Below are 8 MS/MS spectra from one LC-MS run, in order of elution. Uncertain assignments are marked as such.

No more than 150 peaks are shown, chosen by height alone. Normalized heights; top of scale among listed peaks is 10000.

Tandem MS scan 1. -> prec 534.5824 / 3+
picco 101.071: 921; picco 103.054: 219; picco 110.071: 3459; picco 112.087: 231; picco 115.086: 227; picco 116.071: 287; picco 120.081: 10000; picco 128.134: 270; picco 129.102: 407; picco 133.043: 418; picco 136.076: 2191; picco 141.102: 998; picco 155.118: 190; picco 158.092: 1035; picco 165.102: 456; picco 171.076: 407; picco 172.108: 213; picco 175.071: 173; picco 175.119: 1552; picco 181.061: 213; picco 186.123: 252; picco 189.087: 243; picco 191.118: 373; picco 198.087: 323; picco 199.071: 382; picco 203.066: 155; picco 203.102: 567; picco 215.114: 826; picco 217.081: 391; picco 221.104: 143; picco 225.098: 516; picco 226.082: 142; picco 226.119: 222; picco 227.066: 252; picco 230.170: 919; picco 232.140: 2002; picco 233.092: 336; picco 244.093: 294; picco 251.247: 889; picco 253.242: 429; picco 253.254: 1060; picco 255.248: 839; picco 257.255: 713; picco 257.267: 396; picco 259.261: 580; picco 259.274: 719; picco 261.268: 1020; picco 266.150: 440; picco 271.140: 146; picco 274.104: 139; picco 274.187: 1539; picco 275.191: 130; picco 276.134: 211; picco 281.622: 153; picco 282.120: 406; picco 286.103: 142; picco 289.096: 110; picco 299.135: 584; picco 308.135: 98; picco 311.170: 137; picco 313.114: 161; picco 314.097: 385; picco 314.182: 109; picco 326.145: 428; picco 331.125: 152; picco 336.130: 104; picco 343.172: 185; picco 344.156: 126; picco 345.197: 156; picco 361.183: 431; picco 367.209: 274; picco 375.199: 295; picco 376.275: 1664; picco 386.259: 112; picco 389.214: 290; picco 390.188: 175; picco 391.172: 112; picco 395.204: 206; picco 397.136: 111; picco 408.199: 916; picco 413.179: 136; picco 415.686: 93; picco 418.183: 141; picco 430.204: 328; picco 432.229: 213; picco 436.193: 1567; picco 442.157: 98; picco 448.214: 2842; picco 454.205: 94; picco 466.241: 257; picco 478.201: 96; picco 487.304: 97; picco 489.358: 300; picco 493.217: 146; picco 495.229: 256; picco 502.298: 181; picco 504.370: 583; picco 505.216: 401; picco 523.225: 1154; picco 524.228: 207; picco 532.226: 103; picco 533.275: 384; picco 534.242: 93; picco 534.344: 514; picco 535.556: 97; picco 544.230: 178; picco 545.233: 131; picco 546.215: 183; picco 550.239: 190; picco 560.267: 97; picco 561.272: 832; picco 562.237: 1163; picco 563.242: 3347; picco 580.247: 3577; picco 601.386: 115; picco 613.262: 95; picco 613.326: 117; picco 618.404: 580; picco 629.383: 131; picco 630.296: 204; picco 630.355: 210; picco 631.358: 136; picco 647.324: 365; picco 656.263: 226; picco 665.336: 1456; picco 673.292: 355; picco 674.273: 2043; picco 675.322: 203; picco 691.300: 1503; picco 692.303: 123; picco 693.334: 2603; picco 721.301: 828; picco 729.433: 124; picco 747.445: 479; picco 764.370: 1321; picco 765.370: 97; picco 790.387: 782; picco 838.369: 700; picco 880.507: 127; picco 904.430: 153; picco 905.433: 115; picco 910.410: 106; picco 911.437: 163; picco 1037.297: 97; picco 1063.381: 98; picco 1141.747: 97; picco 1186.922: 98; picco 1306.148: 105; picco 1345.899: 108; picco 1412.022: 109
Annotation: y1 (175.119) | y2 (232.140) | y3 (361.183) | y4 (448.214) | y5 (563.242) | y6 (691.300) | y7 (838.369) | b2 (171.076) | b3 (299.135) | b4 (436.193) | b5 (523.225) | b6 (580.247) | b7 (693.334) | b8 (764.370) | b9 (911.437) | y1-NH3 (158.092) | y2-NH3 (215.114) | y3-H2O (343.172) | y3-NH3 (344.156) | y4-H2O (430.204) | y5-NH3 (546.215) | y6-H2O (673.292) | y6-NH3 (674.273) | b4-H2O (418.183) | b5-H2O (505.216) | b6-H2O (562.237) | b6-H2O^2+ (281.622) | b7-H2O (675.322) | a3 (271.140) | a4 (408.199) | a5 (495.229) | a7 (665.336) | internal DS-CO (175.071) | internal SE-CO (189.087) | internal SE-H2O (199.071) | internal DS (203.066) | internal SE (217.081) | internal HS (225.098) | internal QD (244.093) | internal SEG (274.104) | internal FQ (276.134) | internal HSG (282.120) | internal QDS-H2O (313.114) | internal QDS (331.125) | internal HSGL (395.204) | immonium Q (101.071) | immonium H (110.071) | immonium R-NH3 (112.087) | immonium F (120.081) | b5 13C (524.228) | y6 13C (692.303) | b8 13C (765.370)
Top candidate: [Delta:H(2)C(2)]-SGQHSGLAFQDSEGR (probable, 90%)
Calculated monoisotopic mass: 1600.7230 Da

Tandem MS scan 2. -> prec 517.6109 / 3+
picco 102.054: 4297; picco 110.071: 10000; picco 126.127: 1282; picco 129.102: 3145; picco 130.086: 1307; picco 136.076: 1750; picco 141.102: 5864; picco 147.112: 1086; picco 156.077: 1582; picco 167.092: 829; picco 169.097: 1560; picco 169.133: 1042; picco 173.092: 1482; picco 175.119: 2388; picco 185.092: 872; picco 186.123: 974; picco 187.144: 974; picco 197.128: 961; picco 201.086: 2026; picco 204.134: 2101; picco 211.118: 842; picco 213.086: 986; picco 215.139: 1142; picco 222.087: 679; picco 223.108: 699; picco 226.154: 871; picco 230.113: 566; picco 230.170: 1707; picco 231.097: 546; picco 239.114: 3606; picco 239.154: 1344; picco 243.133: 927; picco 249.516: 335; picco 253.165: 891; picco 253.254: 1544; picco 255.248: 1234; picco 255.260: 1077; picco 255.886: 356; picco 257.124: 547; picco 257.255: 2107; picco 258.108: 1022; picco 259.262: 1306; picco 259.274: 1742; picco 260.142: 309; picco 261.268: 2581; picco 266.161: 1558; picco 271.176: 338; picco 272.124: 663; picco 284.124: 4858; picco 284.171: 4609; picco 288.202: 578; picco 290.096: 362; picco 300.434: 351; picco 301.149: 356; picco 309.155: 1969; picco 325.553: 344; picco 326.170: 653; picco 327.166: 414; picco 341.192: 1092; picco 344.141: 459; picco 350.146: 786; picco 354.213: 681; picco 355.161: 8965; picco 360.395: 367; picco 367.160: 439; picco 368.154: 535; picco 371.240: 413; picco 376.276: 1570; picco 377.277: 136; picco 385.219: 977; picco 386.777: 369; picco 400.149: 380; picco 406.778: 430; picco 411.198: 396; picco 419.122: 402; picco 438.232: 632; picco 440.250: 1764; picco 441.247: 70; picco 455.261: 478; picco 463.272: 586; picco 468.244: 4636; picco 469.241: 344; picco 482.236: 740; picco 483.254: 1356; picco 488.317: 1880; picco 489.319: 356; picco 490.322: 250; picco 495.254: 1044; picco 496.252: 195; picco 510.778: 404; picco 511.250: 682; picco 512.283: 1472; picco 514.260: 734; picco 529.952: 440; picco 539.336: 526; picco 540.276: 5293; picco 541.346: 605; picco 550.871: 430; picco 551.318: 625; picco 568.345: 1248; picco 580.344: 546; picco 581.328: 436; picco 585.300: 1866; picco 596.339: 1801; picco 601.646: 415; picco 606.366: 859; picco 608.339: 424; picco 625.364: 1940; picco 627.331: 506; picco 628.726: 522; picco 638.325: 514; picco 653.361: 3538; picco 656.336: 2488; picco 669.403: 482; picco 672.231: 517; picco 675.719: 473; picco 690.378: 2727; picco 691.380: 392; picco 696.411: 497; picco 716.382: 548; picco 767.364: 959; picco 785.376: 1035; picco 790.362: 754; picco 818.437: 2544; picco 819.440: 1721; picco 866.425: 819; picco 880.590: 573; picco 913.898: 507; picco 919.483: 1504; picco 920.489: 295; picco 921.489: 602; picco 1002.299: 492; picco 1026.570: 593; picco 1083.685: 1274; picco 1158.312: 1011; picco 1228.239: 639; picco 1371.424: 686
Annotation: y1 (147.112) | y2 (284.171) | y3 (385.219) | y4 (514.260) | y5 (585.300) | y6 (656.336) | y7 (785.376) | b1 (186.123) | b4 (469.241) | b5 (540.276) | b6 (653.361) | y1-H2O (129.102) | y1-NH3 (130.086) | y2-H2O (266.161) | y4-H2O (496.252) | y6-H2O (638.325) | y7-H2O (767.364) | a4 (441.247) | a5 (512.283) | a6 (625.364) | internal GEA (258.108) | internal EAA (272.124) | internal PGE (284.124) | internal ETH-H2O (350.146) | internal PGEA (355.161) | internal ETH (368.154) | internal PGEAI (468.244) | internal PGEAII (581.328) | immonium E (102.054) | immonium H (110.071)
Top candidate: [Carbamidomethyl]-KPGEAIIEAAETHK (uncertain, 40%); K[Carbamidomethyl]PGEAIIEAAETHK (outside chance, 25%); KPGE[Carbamidomethyl]AIIEAAETHK (outside chance, 10%); other (outside chance, 25%)
Positional isomers that this scan does not fully resolve.

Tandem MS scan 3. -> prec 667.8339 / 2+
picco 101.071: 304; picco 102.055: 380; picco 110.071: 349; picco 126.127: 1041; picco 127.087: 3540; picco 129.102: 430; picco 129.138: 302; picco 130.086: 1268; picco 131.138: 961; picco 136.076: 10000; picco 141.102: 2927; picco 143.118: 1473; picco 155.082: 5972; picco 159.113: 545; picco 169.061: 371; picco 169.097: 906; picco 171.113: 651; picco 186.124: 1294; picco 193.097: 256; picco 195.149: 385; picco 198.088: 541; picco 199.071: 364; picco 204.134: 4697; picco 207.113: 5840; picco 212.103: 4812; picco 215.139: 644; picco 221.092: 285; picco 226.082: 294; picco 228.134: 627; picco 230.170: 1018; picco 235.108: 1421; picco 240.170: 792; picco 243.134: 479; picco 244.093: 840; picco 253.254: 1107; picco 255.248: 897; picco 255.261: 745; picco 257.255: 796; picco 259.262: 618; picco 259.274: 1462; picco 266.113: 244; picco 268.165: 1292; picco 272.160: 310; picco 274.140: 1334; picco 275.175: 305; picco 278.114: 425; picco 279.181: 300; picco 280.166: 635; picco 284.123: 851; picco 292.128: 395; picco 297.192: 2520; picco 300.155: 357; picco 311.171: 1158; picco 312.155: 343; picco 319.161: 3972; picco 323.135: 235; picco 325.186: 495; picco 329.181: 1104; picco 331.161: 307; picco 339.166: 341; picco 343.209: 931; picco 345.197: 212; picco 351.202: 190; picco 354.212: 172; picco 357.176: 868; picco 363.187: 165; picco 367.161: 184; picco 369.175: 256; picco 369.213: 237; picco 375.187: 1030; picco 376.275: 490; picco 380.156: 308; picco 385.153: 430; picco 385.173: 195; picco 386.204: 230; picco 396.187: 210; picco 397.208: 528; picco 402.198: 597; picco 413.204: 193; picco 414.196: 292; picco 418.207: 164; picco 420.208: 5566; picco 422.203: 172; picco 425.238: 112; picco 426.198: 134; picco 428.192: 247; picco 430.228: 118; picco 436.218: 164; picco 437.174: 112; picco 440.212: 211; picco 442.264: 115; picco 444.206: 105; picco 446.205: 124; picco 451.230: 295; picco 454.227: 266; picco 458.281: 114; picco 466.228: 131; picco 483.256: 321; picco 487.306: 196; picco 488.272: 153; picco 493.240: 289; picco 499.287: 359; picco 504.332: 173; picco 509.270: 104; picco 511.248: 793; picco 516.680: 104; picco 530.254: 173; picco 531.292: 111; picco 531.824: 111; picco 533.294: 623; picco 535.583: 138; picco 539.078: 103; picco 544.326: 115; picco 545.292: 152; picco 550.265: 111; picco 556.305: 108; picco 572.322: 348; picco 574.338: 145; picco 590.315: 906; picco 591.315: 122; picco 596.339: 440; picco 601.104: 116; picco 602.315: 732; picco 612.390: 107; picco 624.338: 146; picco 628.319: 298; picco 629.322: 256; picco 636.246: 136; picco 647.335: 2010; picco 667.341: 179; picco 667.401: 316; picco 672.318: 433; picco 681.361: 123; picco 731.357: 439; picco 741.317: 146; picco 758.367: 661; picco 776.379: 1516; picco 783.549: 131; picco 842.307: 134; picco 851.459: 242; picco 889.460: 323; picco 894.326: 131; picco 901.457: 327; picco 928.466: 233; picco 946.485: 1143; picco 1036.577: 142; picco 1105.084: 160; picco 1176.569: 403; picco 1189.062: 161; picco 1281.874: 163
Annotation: y1 (204.134) | y2 (319.161) | y3 (420.208) | y4 (533.294) | y5 (590.315) | y6 (647.335) | y7 (776.379) | y8 (889.460) | y9 (946.485) | b2 (235.108) | b3 (292.128) | b5 (446.205) | y1-H2O (186.124) | y3-H2O (402.198) | y7-H2O (758.367) | y9-H2O (928.466) | b5-H2O (428.192) | a2 (207.113) | a5 (418.207) | internal GPG (212.103) | internal EGG-H2O (226.082) | internal GGI (228.134) | internal EGG (244.093) | internal PGL (268.165) | internal GIT (272.160) | internal GLE (300.155) | internal GPGL (325.186) | internal GGIT (329.181) | internal GLEG (357.176) | internal PGLE (397.208) | internal PGLEG (454.227) | internal PGLEGG (511.248) | immonium E (102.055) | immonium Y (136.076) | y5 13C (591.315)
Top candidate: AYGPGLEGGITDK[Carbamidomethyl] (outside chance, 35%); AYGPGLEGGITD[Carbamidomethyl]K (outside chance, 35%); other (outside chance, 30%)
Positional isomers that this scan does not fully resolve.

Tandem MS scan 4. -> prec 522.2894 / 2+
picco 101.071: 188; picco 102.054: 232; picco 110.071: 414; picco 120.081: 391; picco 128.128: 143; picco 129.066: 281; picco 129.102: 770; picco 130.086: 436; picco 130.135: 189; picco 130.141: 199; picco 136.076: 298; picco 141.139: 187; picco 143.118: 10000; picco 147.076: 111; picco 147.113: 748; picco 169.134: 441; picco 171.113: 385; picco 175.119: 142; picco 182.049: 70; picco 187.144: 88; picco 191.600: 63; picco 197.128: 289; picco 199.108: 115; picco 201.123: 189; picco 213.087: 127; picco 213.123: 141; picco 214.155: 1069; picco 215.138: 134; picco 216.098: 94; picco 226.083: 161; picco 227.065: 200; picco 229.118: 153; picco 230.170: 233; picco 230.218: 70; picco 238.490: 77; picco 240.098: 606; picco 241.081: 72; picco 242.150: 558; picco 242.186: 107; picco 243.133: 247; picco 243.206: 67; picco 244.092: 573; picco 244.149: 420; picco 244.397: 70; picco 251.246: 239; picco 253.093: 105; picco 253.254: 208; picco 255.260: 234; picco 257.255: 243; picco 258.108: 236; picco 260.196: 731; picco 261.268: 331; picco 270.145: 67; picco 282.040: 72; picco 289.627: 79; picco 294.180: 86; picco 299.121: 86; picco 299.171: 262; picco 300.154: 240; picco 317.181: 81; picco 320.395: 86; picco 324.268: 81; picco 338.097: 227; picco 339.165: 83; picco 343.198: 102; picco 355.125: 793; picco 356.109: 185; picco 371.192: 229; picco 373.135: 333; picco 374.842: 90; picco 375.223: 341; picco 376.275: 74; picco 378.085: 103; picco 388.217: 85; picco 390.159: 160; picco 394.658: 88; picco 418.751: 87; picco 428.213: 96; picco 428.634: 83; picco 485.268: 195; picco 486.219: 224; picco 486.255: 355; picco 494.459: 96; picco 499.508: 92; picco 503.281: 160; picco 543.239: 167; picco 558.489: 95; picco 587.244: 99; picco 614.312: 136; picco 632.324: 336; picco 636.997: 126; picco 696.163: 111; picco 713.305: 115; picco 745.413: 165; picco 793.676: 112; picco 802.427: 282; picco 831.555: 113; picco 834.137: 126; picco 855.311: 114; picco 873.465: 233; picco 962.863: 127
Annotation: y1 (147.113) | y2 (260.196) | y3 (375.223) | y4 (503.281) | y5 (632.324) | y6 (745.413) | y7 (802.427) | y8 (873.465) | b1 (171.113) | b2 (242.150) | b3 (299.171) | y1-H2O (129.102) | y1-NH3 (130.086) | y2-H2O (242.186) | y4-H2O (485.268) | y4-NH3 (486.255) | y5-H2O (614.312) | a1 (143.118) | a2 (214.155) | internal AG (129.066) | internal DL-CO (201.123) | internal LE-CO (215.138) | internal QD-CO (216.098) | internal DL (229.118) | internal EQ-H2O (240.098) | internal LE (243.133) | internal QD (244.092) | internal EQ (258.108) | internal GLE (300.154) | internal EQD-H2O (355.125) | internal LEQ (371.192) | internal EQD (373.135) | internal GLEQ (428.213) | internal LEQD (486.219) | immonium Q (101.071) | immonium E (102.054)
Top candidate: [Carbamidomethyl]-IAGLEQDLK (probable, 90%)
Calculated monoisotopic mass: 1042.5659 Da | Taxon: Mytilus galloprovincialis

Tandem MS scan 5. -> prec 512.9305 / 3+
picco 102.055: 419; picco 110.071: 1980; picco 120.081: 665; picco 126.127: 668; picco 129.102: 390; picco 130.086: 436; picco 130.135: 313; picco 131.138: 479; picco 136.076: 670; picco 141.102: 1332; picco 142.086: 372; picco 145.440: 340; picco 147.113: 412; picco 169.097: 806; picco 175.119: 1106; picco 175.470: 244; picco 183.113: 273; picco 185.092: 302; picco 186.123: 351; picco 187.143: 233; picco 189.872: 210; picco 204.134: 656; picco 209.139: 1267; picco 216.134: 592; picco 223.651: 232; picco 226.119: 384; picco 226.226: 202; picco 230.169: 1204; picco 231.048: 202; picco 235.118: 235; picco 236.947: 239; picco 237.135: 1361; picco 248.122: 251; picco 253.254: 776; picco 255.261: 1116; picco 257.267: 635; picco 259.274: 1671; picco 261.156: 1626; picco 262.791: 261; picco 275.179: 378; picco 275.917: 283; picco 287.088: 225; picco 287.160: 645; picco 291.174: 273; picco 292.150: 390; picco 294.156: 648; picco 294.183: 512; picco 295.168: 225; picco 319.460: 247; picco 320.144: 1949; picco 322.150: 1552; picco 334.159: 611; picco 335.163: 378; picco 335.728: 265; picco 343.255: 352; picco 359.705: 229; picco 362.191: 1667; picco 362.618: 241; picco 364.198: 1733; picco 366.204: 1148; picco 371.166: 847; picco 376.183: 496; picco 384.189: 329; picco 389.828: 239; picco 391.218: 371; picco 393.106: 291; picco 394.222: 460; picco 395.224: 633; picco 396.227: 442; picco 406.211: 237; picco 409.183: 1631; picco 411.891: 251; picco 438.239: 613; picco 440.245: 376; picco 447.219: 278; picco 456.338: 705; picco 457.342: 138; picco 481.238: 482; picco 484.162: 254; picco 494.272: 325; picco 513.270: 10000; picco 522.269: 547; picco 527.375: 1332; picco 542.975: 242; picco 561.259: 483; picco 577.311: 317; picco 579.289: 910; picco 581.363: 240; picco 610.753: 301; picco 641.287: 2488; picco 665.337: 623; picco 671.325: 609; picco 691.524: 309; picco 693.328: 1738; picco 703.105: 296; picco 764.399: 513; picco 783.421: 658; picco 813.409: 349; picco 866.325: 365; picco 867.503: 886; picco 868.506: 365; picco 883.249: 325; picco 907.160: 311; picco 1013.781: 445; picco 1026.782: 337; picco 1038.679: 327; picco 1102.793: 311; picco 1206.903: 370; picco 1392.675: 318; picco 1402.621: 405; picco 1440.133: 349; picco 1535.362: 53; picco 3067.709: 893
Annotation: y1 (147.113) | y2 (204.134) | y3 (376.183) | y4 (447.219) | y5 (561.259) | b2 (237.135) | b3 (294.156) | b4 (409.183) | b5 (522.269) | b6 (579.289) | b7 (693.328) | y1-H2O (129.102) | y1-NH3 (130.086) | y2-H2O (186.123) | a2 (209.139) | a5 (494.272) | a7 (665.337) | immonium H (110.071)
Top candidate: HVGDLGNVLANAD[Carbamidomethyl]GK (favoured, 75%); other (outside chance, 25%)

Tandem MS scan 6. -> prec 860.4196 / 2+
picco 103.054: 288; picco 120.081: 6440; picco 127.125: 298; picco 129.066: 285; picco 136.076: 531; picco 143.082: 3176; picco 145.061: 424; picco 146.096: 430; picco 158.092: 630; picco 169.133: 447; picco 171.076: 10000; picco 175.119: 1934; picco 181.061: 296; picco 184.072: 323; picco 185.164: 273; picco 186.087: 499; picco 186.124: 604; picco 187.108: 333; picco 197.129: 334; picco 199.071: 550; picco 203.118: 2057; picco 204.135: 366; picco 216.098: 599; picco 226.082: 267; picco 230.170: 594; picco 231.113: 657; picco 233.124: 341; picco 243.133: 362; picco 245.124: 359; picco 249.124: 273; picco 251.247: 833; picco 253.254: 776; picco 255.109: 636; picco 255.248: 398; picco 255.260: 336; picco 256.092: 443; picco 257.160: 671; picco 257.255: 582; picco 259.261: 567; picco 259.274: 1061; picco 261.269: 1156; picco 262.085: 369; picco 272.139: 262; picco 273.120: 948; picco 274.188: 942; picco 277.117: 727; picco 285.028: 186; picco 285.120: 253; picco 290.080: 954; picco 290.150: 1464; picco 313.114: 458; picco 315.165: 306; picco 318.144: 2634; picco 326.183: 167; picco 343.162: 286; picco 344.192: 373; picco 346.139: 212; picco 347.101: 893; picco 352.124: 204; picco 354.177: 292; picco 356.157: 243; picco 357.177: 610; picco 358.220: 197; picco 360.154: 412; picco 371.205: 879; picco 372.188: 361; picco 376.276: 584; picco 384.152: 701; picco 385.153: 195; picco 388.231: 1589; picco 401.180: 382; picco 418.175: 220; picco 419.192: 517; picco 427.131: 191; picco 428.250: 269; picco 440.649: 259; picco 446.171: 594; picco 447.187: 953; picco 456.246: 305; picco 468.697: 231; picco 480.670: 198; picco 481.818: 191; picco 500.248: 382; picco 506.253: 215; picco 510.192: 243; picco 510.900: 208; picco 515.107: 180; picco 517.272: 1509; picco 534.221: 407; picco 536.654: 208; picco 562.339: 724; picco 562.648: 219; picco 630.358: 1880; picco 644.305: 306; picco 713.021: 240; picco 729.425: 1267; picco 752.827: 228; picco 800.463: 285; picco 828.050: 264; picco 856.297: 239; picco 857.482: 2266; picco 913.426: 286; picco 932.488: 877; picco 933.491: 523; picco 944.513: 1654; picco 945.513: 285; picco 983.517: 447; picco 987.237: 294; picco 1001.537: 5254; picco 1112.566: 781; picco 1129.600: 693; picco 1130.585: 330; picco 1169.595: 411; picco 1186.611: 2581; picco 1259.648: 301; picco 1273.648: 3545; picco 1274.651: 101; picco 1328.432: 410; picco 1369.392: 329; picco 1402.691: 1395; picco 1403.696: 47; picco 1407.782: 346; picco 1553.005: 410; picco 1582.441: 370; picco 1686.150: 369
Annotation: y1 (175.119) | y2 (274.188) | y3 (388.231) | y4 (517.272) | y5 (630.358) | y6 (729.425) | y7 (800.463) | y8 (857.482) | y9 (944.513) | y10 (1001.537) | y11 (1129.600) | y12 (1186.611) | y13 (1273.648) | y14 (1402.691) | b2 (171.076) | b3 (318.144) | b4 (447.187) | b5 (534.221) | y1-NH3 (158.092) | y2-NH3 (257.160) | y3-NH3 (371.205) | y4-NH3 (500.248) | y10-H2O (983.517) | y11-NH3 (1112.566) | y12-NH3 (1169.595) | a2 (143.082) | a3 (290.150) | a4 (419.192) | internal GA (129.066) | internal SG (145.061) | internal GQ (186.087) | internal SGA (216.098) | internal IE (243.133) | internal FE-CO (249.124) | internal SGQ-H2O (255.109) | internal SGQ (273.120) | internal FE (277.117) | internal SGAV (315.165) | internal ENV (343.162) | internal IEN (357.177) | internal VIEN (456.246) | immonium F (120.081) | y9 13C (945.513) | y13 13C (1274.651) | y14 13C (1403.696)
Top candidate: [Delta:H(2)C(2)]-SGFESGQGSGAVIENVR (probable, 85%); other (outside chance, 15%)
Calculated monoisotopic mass: 1718.8224 Da

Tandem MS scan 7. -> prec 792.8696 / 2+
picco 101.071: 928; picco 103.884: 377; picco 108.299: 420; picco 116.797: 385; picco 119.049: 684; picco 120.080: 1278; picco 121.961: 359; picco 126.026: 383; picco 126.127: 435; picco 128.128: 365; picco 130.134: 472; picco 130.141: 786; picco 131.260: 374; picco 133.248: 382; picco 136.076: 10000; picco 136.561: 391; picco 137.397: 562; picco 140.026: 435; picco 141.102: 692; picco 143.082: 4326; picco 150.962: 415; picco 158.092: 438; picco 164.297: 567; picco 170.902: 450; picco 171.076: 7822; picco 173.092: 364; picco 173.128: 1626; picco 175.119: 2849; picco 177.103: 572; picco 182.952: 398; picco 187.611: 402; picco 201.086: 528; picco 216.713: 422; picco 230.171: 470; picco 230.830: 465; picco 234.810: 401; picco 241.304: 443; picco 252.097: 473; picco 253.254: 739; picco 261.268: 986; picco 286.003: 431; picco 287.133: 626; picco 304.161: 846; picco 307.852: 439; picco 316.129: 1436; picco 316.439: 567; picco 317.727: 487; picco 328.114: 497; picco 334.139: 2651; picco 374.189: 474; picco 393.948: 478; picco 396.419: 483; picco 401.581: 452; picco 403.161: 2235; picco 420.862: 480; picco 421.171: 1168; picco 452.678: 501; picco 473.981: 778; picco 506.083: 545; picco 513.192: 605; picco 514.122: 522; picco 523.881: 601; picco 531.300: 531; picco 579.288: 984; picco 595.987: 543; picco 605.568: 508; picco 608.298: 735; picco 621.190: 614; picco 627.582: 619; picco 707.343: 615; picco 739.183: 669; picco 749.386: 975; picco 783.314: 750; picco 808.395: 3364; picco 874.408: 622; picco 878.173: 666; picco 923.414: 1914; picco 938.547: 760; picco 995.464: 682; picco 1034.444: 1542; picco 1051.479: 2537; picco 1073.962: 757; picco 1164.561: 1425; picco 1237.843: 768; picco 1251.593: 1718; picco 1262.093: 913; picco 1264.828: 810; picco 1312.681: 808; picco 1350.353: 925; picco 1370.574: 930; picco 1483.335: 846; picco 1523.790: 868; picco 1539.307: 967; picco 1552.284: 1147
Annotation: y1 (175.119) | y2 (304.161) | y5 (579.288) | y6 (707.343) | y7 (808.395) | y8 (923.414) | y9 (1051.479) | y10 (1164.561) | y11 (1251.593) | b2 (171.076) | b3 (334.139) | b4 (421.171) | y1-NH3 (158.092) | y2-NH3 (287.133) | y9-NH3 (1034.444) | b3-H2O (316.129) | b4-H2O (403.161) | a2 (143.082) | internal AE-CO (173.092) | internal AE (201.086) | immonium Q (101.071) | immonium F (120.080) | immonium Y (136.076)
Top candidate: [Delta:H(2)C(2)]-SGYSLQDTQGFAER (favoured, 75%); other (outside chance, 25%)

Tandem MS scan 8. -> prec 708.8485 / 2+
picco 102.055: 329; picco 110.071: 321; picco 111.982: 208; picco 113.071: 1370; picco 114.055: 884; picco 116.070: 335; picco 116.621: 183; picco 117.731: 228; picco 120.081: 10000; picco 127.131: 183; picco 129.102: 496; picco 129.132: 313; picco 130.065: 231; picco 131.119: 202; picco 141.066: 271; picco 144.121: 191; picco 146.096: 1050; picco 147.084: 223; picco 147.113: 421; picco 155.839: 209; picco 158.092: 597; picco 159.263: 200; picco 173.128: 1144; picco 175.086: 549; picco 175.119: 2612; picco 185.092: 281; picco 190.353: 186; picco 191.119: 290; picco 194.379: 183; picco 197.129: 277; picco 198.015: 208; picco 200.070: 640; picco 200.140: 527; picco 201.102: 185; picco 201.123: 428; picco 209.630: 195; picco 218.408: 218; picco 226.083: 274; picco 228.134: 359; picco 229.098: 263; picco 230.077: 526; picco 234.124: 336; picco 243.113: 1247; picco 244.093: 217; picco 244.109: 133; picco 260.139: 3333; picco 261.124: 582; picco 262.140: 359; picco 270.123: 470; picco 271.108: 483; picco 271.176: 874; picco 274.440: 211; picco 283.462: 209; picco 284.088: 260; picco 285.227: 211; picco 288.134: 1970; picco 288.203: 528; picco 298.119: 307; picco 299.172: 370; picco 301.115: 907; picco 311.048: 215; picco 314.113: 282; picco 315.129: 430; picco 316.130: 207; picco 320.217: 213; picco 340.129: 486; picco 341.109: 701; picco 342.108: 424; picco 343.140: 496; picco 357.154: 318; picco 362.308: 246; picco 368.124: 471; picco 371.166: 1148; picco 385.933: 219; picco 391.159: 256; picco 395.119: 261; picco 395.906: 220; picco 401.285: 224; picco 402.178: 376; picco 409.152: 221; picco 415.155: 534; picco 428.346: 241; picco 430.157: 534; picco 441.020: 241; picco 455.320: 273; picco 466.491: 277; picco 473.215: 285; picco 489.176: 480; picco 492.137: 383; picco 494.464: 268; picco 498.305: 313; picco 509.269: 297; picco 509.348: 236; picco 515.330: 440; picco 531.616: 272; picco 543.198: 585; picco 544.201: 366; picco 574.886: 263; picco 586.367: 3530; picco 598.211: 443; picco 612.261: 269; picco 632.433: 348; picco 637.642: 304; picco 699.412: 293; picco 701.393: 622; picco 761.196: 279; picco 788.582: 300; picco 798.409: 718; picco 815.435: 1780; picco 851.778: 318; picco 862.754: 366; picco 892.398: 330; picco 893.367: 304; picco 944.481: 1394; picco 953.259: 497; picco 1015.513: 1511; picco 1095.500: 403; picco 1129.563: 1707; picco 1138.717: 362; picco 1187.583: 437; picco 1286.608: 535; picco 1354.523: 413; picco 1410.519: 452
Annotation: y1 (175.119) | y2 (288.203) | y3 (401.285) | y4 (515.330) | y5 (586.367) | y6 (701.393) | y7 (815.435) | y8 (944.481) | y9 (1015.513) | y10 (1129.563) | b1 (141.066) | b2 (288.134) | b3 (402.178) | b4 (473.215) | y1-NH3 (158.092) | y2-NH3 (271.176) | y4-NH3 (498.305) | y7-NH3 (798.409) | b2-H2O (270.123) | b2-NH3 (271.108) | a1 (113.071) | a2 (260.139) | internal NI-CO (200.140) | internal EN-H2O (226.083) | internal NI (228.134) | internal ND (230.077) | internal EN (244.093) | internal ANI (299.172) | internal NDA (301.115) | internal NAE (315.129) | internal NDAN (415.155) | internal AEND (430.157) | immonium E (102.055) | immonium F (120.081) | internal NAE 13C (316.130)
Top candidate: [Delta:H(2)C(2)]-NFNAENDANILR (probable, 90%)
Calculated monoisotopic mass: 1415.6793 Da | Taxon: Mytilus galloprovincialis

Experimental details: Sample from Mytilus galloprovincialis. Conditions of this sample: run type: fraction series; material: hemocytes; tmt mix: 5 control and 5 Vibrio splendidus infected pools; fraction: high pH fraction 1. For digestion, trypsin was used. Data were collected on LTQ Orbitrap Elite.